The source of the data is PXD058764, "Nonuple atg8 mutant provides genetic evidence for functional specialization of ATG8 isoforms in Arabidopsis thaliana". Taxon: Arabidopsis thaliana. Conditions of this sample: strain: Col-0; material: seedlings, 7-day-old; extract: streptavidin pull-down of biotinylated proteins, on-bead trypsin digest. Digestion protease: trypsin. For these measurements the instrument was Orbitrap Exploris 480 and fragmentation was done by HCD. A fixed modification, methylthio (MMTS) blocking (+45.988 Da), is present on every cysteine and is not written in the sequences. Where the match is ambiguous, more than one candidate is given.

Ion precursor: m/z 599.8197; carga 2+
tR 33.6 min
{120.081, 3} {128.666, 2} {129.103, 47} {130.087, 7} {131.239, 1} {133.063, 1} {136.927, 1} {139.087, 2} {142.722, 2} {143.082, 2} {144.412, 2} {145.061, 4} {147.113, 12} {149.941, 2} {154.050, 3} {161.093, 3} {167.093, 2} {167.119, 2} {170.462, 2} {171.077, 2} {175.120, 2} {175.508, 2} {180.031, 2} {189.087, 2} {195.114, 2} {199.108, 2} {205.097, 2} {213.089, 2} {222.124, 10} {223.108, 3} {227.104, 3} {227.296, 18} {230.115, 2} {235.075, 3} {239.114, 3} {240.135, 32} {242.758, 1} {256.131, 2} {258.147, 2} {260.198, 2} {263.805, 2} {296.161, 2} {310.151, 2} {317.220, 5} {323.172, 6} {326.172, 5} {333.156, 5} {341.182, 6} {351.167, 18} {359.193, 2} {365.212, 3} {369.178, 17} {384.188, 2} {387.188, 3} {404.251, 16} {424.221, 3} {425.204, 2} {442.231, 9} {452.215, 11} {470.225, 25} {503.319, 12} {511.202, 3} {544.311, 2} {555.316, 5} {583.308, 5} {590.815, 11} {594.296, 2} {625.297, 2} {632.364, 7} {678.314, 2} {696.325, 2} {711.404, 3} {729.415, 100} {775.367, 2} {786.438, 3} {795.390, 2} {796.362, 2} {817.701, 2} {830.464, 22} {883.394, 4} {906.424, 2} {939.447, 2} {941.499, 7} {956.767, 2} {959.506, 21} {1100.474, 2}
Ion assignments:
129.10  y1-H2O
130.09  y1-NH3
145.06  internal SG
147.11  y1
199.11  internal TP
222.12  b2-H2O
223.11  b2-NH3
227.10  internal PE
240.14  b2
258.15  internal KE
260.20  y2
317.22  y3
326.17  internal PEV
341.18  a3
351.17  b3-H2O
359.19  internal KET
365.21  y7++
369.18  b3
404.25  y4
442.23  a4
452.22  b4-H2O
470.23  b4
503.32  y5
583.31  internal PEVSGL
590.82  precursor-H2O++
632.36  y6
678.31  b6-H2O
696.33  b6
711.40  y7-H2O
729.42  y7
795.39  b7
830.46  y8
939.45  b9
941.50  y9-H2O
959.51  y9
Rank 1: [Glu->pyro-Glu]-EKETPEVSGLK
Estimated confidence: 0.75
Observed mass: 1197.625 Da